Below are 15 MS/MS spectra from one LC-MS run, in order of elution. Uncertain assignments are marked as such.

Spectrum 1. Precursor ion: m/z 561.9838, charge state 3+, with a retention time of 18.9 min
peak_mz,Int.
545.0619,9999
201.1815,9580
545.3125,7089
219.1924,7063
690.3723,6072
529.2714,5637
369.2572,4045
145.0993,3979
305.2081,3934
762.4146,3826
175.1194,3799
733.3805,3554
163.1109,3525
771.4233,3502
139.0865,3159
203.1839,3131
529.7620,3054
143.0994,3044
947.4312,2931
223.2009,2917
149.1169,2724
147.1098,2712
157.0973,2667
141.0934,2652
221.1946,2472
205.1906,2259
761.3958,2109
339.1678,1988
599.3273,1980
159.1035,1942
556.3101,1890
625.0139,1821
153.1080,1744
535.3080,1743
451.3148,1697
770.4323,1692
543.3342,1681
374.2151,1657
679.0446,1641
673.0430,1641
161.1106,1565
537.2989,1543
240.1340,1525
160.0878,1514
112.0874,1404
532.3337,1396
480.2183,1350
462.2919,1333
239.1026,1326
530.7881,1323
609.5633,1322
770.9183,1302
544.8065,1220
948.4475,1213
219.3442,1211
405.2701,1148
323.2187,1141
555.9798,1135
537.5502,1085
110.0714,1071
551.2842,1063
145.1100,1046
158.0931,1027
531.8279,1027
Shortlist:
1. (itraq8)-K(itraq8)GENC(cam)IAAGR, 0.60
2. something else, 0.40
Observed mass: 1682.930 Da
Marked peaks:
m/z 112.0874: imm(R-NH3)
m/z 158.0931: y1-NH3
m/z 175.1194: y1
m/z 369.2572: b1++
m/z 374.2151: y4
m/z 462.2919: b3++
m/z 555.9798: p-H2O+++
m/z 556.3101: p-NH3+++
m/z 599.3273: b5++
m/z 947.4312: y9

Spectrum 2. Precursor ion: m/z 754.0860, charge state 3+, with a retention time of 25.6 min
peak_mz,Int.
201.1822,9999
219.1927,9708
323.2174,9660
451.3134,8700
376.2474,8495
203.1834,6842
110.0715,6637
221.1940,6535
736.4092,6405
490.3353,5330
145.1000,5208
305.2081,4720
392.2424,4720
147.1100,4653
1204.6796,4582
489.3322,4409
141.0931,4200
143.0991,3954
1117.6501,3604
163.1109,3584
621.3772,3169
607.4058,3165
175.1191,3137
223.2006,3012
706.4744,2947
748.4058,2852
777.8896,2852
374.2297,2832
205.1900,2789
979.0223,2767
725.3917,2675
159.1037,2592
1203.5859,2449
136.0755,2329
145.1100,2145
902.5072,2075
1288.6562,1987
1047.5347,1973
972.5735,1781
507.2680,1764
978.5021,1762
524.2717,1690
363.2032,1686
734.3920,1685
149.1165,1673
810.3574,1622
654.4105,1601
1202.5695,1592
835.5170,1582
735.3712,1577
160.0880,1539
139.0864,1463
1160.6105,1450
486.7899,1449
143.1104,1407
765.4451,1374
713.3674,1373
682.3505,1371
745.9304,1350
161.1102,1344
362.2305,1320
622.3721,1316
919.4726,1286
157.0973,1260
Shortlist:
1. (itraq8)-NSVEGQQLQHEVGVK(itraq8), 0.98
Calculated mass: 2259.2433 Da; Bonds covered: 9 of 14; Protein's organism: Penaeus vannamei; Observed mass: 2259.236 Da; Cleavage: one end was not made by the enzyme
Marked peaks:
m/z 110.0715: imm(H)
m/z 305.2081: cleaved tag
m/z 451.3134: y1
m/z 486.7899: y6++
m/z 607.4058: y3
m/z 706.4744: y4
m/z 713.3674: b10++
m/z 734.3920: b4
m/z 748.4058: p-NH3+++
m/z 777.8896: b11++
m/z 835.5170: y5
m/z 919.4726: b6
m/z 972.5735: y6
m/z 1047.5347: b7
m/z 1160.6105: b8
m/z 1288.6562: b9

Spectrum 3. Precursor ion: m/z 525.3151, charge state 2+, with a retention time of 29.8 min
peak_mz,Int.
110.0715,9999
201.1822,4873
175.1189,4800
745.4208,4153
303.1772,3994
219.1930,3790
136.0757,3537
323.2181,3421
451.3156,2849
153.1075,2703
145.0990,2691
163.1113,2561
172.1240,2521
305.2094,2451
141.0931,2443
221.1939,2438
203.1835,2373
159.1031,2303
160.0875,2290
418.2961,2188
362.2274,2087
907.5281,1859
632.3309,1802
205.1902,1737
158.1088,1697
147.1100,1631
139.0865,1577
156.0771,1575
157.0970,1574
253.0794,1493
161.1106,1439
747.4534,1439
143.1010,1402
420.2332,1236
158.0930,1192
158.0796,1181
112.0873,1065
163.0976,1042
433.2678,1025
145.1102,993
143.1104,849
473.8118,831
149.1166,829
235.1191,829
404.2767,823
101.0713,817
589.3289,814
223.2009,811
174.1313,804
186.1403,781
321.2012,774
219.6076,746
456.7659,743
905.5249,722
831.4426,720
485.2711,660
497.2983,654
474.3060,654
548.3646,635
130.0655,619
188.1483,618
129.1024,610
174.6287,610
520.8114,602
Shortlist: no peptide assigned
Observed mass: 1048.616 Da

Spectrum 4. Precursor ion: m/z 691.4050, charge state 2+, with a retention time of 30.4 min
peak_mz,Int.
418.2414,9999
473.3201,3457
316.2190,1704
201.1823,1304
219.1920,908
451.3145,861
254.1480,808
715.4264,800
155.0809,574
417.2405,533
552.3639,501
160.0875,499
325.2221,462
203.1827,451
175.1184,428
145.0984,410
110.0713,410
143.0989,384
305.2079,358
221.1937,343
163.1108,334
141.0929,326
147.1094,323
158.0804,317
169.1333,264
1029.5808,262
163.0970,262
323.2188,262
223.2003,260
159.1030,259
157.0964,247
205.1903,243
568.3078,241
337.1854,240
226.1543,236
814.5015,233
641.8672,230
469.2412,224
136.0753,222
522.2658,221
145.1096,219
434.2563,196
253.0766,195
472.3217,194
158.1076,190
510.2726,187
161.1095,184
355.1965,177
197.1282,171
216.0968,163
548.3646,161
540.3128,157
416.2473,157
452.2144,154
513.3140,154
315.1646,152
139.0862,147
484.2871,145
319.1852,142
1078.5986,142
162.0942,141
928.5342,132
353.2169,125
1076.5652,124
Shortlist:
1. VPGVTNVYTK(itraq8), 0.90
Calculated mass: 1380.7920 Da; Bonds covered: 9 of 9; Protein's organism: Penaeus vannamei; Observed mass: 1380.795 Da
Marked peaks:
m/z 136.0753: imm(Y)
m/z 169.1333: a2
m/z 197.1282: b2
m/z 226.1543: a3
m/z 254.1480: b3
m/z 325.2221: a4
m/z 353.2169: b4
m/z 451.3145: y1
m/z 540.3128: a6
m/z 552.3639: y2
m/z 568.3078: b6
m/z 641.8672: y9++
m/z 715.4264: y3
m/z 814.5015: y4
m/z 928.5342: y5
m/z 1029.5808: y6

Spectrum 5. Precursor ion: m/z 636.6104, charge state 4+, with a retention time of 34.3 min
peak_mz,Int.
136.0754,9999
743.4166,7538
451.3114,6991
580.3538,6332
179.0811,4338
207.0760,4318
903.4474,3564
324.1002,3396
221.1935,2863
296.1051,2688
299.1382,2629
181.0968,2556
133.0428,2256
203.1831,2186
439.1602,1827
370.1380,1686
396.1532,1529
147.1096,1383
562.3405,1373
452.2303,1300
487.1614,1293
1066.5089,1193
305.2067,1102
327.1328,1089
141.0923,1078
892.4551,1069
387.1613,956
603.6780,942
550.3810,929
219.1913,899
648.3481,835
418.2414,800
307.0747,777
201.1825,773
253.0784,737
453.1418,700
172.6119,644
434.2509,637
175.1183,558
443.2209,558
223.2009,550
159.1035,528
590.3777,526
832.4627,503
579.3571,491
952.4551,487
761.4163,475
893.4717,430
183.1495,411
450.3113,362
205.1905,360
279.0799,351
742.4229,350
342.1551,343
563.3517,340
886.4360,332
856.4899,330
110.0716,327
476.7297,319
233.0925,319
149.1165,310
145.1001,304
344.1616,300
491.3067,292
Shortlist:
1. (itraq8)-EVN(deam)LAPAGAERPSADPIVK(itraq8), 0.55
2. something else, 0.45
Observed mass: 2542.412 Da
Marked peaks:
m/z 434.2509: b1
m/z 451.3114: y1
m/z 550.3810: y2
m/z 648.3481: b3
m/z 743.4166: b4-H2O
m/z 761.4163: b4
m/z 832.4627: b5
m/z 856.4899: y14++
m/z 892.4551: b15++

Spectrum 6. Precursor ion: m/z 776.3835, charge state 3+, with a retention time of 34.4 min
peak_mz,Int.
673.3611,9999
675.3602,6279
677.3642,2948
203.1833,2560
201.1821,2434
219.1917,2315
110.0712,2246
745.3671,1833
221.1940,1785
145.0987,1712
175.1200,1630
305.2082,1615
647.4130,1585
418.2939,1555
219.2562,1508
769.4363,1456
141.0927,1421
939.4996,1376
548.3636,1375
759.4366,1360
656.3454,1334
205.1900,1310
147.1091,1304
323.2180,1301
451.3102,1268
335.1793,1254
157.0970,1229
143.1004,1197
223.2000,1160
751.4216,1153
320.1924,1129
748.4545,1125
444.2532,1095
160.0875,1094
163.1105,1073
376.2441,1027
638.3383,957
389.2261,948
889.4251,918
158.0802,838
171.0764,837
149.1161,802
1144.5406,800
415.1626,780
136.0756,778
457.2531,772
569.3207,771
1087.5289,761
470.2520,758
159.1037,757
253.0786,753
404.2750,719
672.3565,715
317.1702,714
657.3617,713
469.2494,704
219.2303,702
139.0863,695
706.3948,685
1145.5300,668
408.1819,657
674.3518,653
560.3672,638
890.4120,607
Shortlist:
1. (itraq8)-TYSLP(ox)GPM(ox)GPTGSP(ox)GMP(ox)GVR, 0.40
2. (itraq8)-TYSLP(ox)GPM(ox)GPTGSPGM(ox)P(ox)GVR, 0.15
3. (itraq8)-TYSLP(ox)GP(ox)MGPTGSP(ox)GMP(ox)GVR, 0.10
4. something else, 0.35
Observed mass: 2326.129 Da
Marked peaks for the first candidate:
m/z 136.0756: imm(Y)
m/z 175.1200: y1
m/z 408.1819: y8-NH3++
m/z 444.2532: y4
m/z 569.3207: b2
m/z 638.3383: b3-H2O
m/z 656.3454: b3
m/z 745.3671: y7
m/z 751.4216: b4-H2O
m/z 769.4363: b4
m/z 889.4251: y9
m/z 939.4996: b6
m/z 1087.5289: y11
m/z 1144.5406: y12

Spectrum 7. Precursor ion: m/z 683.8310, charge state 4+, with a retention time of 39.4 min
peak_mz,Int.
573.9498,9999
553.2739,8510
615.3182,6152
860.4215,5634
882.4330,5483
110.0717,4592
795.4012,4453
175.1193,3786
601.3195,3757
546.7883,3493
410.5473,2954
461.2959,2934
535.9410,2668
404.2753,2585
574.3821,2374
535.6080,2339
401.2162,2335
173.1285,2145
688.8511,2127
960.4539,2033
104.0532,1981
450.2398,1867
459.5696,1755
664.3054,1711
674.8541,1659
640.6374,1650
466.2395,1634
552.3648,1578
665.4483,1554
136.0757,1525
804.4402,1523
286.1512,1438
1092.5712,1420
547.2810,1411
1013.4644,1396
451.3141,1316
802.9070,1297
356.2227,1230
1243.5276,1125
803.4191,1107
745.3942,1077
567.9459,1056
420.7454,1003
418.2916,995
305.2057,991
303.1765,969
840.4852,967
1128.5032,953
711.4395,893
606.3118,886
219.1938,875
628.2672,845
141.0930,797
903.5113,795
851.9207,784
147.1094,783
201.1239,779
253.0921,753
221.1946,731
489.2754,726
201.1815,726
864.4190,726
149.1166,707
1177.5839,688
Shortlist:
1. (itraq8)-VGIHEHDHFLDDM(ox)SLEAYQR, 0.99
Calculated mass: 2731.2967 Da; Bonds covered: 15 of 19; Protein's organism: Penaeus vannamei; Observed mass: 2731.295 Da; Cleavage: one end was not made by the enzyme
Marked peaks:
m/z 104.0532: imm(M)
m/z 110.0717: imm(H)
m/z 136.0757: imm(Y)
m/z 173.1285: int. SL-CO
m/z 175.1193: y1
m/z 201.1239: int. SL
m/z 253.0921: int. HD
m/z 286.1512: y2-NH3
m/z 303.1765: y2
m/z 356.2227: b4++
m/z 404.2753: b1
m/z 410.5473: b8+++
m/z 420.7454: b5++
m/z 459.5696: b9+++
m/z 461.2959: b2
m/z 466.2395: y3
m/z 489.2754: b6++
m/z 535.6080: b11+++
m/z 535.9410: b11+++ 13C
m/z 546.7883: b7++
m/z 573.9498: b12+++
m/z 574.3821: b3
m/z 606.3118: b8-H2O++
m/z 615.3182: b8++
m/z 688.8511: b9++
m/z 711.4395: b4
m/z 745.3942: b10++
m/z 802.9070: b11++
m/z 840.4852: b5
m/z 860.4215: b12++
m/z 1013.4644: y8
m/z 1092.5712: b7
m/z 1128.5032: y9
m/z 1243.5276: y10

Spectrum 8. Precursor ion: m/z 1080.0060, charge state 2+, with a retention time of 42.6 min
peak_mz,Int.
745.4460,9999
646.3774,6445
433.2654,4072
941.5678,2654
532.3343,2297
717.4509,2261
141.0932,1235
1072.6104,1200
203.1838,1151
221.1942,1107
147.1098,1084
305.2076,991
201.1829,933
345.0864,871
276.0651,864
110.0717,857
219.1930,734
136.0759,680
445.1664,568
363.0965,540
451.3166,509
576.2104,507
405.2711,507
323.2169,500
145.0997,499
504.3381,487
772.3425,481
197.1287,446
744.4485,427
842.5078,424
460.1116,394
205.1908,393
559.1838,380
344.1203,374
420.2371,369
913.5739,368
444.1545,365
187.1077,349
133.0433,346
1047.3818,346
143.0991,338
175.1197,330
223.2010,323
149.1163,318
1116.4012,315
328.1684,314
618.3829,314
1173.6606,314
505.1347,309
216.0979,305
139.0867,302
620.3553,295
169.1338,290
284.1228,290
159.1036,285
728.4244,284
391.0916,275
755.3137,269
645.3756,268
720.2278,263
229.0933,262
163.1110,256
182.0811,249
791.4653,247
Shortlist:
1. (itraq8)-QVNVPVMTNNDC(cam)DSVY, 0.99
Calculated mass: 2157.9978 Da; Bonds covered: 9 of 15; Protein's organism: Penaeus vannamei; Observed mass: 2157.997 Da; Cleavage: one end was not made by the enzyme
Marked peaks:
m/z 133.0433: imm(C(cam))
m/z 136.0759: imm(Y)
m/z 169.1338: int. VP-CO
m/z 182.0811: y1
m/z 187.1077: int. SV
m/z 197.1287: int. VP
m/z 216.0979: int. TN
m/z 229.0933: int. NN
m/z 276.0651: int. DC(cam)
m/z 328.1684: int. PVM
m/z 344.1203: int. NND
m/z 345.0864: int. C(cam)DS-H2O
m/z 363.0965: int. C(cam)DS
m/z 391.0916: int. DC(cam)D
m/z 405.2711: a1
m/z 433.2654: b1
m/z 445.1664: int. TNND
m/z 504.3381: a2
m/z 505.1347: int. NDC(cam)D
m/z 532.3343: b2
m/z 618.3829: a3
m/z 646.3774: b3
m/z 717.4509: a4
m/z 728.4244: b4-NH3
m/z 745.4460: b4
m/z 842.5078: b5
m/z 913.5739: a6
m/z 941.5678: b6
m/z 1072.6104: b7
m/z 1173.6606: b8

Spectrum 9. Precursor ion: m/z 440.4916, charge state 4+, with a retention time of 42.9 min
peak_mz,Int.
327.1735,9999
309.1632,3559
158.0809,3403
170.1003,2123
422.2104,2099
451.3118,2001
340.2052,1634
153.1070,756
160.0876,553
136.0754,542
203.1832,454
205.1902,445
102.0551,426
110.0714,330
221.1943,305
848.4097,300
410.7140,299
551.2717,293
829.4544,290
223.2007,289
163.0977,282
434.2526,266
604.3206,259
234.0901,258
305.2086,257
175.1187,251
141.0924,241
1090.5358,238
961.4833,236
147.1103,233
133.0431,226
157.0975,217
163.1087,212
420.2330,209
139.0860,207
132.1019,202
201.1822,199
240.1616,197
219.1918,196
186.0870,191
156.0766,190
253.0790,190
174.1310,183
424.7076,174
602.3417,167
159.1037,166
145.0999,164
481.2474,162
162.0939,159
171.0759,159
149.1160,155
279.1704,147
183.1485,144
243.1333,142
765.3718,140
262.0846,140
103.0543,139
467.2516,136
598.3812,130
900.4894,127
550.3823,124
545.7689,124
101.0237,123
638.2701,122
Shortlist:
1. C(cam)TGYRPILEAFK(itraq8), 0.85
2. something else, 0.15
Calculated mass: 1757.9441 Da; Bonds covered: 7 of 11; Observed mass: 1757.937 Da
Marked peaks:
m/z 102.0551: imm(E)
m/z 133.0431: a1
m/z 136.0754: imm(Y)
m/z 234.0901: a2
m/z 262.0846: b2
m/z 424.7076: b7++
m/z 451.3118: y1
m/z 481.2474: b8++
m/z 545.7689: b9++
m/z 598.3812: y2
m/z 638.2701: b5
m/z 848.4097: b7
m/z 961.4833: b8
m/z 1090.5358: b9

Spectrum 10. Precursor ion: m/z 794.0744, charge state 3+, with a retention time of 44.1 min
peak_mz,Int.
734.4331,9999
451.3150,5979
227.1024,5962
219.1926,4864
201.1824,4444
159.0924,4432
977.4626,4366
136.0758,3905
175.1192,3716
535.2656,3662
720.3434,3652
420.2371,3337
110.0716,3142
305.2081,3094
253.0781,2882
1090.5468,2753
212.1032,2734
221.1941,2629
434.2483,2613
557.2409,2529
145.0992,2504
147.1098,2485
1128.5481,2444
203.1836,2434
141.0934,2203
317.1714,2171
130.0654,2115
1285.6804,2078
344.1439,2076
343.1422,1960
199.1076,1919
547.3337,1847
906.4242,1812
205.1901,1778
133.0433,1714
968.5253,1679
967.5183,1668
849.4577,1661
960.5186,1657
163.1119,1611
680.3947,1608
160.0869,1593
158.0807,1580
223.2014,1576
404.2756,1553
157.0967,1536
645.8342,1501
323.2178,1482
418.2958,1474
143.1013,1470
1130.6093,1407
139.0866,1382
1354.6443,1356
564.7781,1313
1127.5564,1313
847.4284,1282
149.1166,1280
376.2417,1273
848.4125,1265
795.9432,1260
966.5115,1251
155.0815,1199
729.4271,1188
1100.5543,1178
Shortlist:
1. (itraq8)-DN(deam)GQWAIPGGMVDPGEK(itraq8), 0.99
Calculated mass: 2379.1990 Da; Bonds covered: 9 of 16; Protein's organism: Penaeus vannamei; Observed mass: 2379.201 Da
Marked peaks:
m/z 159.0924: imm(W)
m/z 212.1032: int. PGG
m/z 343.1422: int. PGGM
m/z 420.2371: b1
m/z 451.3150: y1
m/z 535.2656: b2
m/z 557.2409: int. PGGMVD
m/z 645.8342: y10++
m/z 720.3434: b4
m/z 734.4331: y4
m/z 849.4577: y5
m/z 906.4242: b5
m/z 977.4626: b6
m/z 1090.5468: b7

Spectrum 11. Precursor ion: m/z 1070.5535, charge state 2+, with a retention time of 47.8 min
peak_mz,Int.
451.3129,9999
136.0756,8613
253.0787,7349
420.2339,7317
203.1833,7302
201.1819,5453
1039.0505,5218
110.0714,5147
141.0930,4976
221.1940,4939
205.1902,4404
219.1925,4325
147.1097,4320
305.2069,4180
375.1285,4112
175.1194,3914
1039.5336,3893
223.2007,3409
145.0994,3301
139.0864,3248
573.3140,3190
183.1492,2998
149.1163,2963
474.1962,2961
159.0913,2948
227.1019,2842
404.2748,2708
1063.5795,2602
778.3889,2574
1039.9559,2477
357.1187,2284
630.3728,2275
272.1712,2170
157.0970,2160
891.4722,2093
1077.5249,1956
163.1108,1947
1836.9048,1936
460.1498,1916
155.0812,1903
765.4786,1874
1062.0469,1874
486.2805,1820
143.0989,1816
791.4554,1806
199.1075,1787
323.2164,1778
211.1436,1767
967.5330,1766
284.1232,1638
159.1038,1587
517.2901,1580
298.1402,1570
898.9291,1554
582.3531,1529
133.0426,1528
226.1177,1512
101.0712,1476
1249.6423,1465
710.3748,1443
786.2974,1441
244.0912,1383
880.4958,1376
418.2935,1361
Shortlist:
1. (itraq8)-DTQEIADVEISTYVPR, 0.90
Calculated mass: 2139.1002 Da; Bonds covered: 5 of 15; Observed mass: 2139.092 Da; Cleavage: one end was not made by the enzyme
Marked peaks:
m/z 101.0712: imm(Q)
m/z 136.0756: imm(Y)
m/z 175.1194: y1
m/z 272.1712: y2
m/z 778.3889: b4
m/z 891.4722: b5
m/z 1062.0469: p-NH3++
m/z 1063.5795: y9
m/z 1249.6423: y11

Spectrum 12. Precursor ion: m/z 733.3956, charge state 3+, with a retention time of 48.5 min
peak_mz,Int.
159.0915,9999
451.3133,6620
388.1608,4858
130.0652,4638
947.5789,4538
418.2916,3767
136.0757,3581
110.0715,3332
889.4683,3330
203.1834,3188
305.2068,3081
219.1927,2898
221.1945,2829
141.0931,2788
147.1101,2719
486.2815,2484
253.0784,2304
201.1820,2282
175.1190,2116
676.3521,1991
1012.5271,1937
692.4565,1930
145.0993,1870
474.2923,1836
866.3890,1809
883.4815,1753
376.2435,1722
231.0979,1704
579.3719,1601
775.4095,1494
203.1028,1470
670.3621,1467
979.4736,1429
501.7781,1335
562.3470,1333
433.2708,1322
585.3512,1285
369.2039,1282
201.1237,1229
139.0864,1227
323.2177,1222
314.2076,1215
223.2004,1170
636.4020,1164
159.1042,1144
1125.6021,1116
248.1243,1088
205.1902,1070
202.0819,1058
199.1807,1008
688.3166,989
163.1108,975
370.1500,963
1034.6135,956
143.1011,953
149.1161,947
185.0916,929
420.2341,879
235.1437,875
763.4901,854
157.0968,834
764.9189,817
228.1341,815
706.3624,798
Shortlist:
1. (itraq8)-QGADVNLAIEGRPPLC(cam)LA, 0.80
2. something else, 0.20
Observed mass: 2197.165 Da
Marked peaks:
m/z 433.2708: b1
m/z 670.3621: y6
m/z 676.3521: b4
m/z 764.9189: b12++
m/z 883.4815: y8
m/z 889.4683: b6
m/z 1012.5271: y9
m/z 1125.6021: y10

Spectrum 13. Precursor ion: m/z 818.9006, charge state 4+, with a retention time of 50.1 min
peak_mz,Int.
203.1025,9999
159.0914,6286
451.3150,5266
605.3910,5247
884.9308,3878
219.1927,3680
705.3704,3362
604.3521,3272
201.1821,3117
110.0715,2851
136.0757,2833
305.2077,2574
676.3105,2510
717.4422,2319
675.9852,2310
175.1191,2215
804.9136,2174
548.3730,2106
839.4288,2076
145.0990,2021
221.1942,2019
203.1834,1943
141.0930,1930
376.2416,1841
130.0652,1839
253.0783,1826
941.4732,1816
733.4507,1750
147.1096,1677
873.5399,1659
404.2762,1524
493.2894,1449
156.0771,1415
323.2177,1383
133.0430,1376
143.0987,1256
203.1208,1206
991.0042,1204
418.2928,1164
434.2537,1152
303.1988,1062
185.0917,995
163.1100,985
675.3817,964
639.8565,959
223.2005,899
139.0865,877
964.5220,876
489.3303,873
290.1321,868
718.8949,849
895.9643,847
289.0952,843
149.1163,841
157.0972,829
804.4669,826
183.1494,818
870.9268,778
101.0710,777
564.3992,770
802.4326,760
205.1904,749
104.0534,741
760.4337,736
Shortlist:
1. (itraq8)-AIDIPAQGHAASGDC(cam)IVSGWGALTEGGSSPS, 0.90
Calculated mass: 3271.5722 Da; Bonds covered: 12 of 30; Observed mass: 3271.573 Da; Cleavage: one end was not made by the enzyme
Marked peaks:
m/z 101.0710: imm(Q)
m/z 110.0715: imm(H)
m/z 133.0430: imm(C(cam))
m/z 159.0914: imm(W)
m/z 185.0917: y2-H2O
m/z 203.1025: y2
m/z 290.1321: y3
m/z 489.3303: b2
m/z 604.3521: b3
m/z 639.8565: b10++
m/z 675.3817: b11++
m/z 717.4422: b4
m/z 718.8949: b12++
m/z 804.9136: b14++
m/z 884.9308: b15++
m/z 941.4732: b16++
m/z 991.0042: b17++

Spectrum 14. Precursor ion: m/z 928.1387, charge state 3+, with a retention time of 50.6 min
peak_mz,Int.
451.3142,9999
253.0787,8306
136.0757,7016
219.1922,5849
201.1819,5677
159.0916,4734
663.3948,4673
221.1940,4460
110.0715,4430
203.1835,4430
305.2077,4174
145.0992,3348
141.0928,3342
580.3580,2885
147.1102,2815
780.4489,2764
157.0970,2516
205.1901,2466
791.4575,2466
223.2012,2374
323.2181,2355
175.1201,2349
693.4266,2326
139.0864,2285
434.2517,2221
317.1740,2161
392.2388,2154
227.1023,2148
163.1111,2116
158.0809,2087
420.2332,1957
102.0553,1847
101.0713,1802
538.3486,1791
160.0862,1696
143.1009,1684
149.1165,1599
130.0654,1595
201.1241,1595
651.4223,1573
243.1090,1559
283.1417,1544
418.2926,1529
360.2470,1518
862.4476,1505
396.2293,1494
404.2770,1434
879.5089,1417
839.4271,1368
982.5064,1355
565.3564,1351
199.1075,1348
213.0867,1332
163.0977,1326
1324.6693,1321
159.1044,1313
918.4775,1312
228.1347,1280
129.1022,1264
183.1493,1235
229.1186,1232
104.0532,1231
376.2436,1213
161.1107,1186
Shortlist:
1. (itraq8)-SVFENTINDIN(deam)GM(ox)FVEAEK(itraq8), 0.45
2. something else, 0.55
Observed mass: 2781.394 Da
Marked peaks:
m/z 102.0553: imm(E)
m/z 104.0532: imm(M)
m/z 392.2388: b1
m/z 451.3142: y1
m/z 580.3580: y2
m/z 780.4489: y4
m/z 879.5089: y5
m/z 982.5064: b6
m/z 1324.6693: b9

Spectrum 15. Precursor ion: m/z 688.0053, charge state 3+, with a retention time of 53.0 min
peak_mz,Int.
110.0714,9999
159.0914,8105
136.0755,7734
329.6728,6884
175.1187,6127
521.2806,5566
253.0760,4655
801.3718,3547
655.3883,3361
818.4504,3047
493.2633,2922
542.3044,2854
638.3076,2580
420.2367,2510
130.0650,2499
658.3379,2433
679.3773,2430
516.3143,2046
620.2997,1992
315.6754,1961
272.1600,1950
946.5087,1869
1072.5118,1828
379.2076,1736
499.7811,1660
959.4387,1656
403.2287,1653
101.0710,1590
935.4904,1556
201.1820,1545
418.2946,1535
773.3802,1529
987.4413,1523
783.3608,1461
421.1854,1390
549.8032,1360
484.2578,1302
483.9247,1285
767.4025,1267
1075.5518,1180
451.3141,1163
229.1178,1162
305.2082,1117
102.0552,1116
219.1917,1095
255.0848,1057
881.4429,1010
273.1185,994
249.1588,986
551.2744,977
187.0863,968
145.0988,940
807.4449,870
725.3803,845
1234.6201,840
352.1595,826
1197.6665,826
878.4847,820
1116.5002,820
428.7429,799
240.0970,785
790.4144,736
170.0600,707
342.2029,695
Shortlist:
1. (itraq8)-DMSYWEQYINRPGV, 0.99
Calculated mass: 2060.9933 Da; Bonds covered: 10 of 13; Protein's organism: Penaeus vannamei; Observed mass: 2060.994 Da; Cleavage: one end was not made by the enzyme
Marked peaks:
m/z 101.0710: imm(Q)
m/z 102.0552: imm(E)
m/z 136.0755: imm(Y)
m/z 159.0914: imm(W)
m/z 272.1600: y3
m/z 420.2367: b1
m/z 542.3044: y5
m/z 551.2744: b2
m/z 620.2997: b3-H2O
m/z 638.3076: b3
m/z 655.3883: y6
m/z 773.3802: a4
m/z 783.3608: b4-H2O
m/z 801.3718: b4
m/z 818.4504: y7
m/z 946.5087: y8
m/z 987.4413: b5
m/z 1075.5518: y9
m/z 1116.5002: b6

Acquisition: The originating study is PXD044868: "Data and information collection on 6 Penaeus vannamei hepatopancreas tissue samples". This one is from Penaeus vannamei. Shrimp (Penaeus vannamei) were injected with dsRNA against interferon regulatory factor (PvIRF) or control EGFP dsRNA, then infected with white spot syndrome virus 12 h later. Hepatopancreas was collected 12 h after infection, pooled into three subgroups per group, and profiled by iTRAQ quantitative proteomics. Recorded for this sample: material: hepatopancreas; treatment: white spot syndrome virus infection; time: 12 h post infection. Cleavage enzyme: trypsin. Mass spectrometer: Q Exactive HF.